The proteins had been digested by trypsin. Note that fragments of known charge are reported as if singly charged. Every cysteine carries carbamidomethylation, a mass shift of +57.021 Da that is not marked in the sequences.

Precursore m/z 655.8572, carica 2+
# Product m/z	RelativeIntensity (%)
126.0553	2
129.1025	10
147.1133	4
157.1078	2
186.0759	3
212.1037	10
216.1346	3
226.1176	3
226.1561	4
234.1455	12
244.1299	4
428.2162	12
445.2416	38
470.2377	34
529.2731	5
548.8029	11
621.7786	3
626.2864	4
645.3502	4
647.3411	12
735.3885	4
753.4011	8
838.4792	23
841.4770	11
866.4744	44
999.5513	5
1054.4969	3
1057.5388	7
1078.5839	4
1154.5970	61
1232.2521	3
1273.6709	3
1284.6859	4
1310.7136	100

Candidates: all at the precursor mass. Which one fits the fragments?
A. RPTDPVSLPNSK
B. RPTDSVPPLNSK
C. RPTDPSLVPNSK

Best fit: A

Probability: 99%
Ion assignments: 129.1025 (y1-H2O), 147.1133 (y1), 212.1037 (internal PN), 216.1346 (y2-H2O), 234.1455 (y2), 428.2162 (y4-NH3), 445.2416 (y4), 470.2377 (b4), 529.2731 (y10²⁺), 645.3502 (y6), 647.3411 (precursor-NH3²⁺), 735.3885 (b7-H2O), 753.4011 (b7), 838.4792 (a8), 841.4770 (y8), 866.4744 (b8), 1057.5388 (y10), 1154.5970 (y11), 1310.7136 (precursor)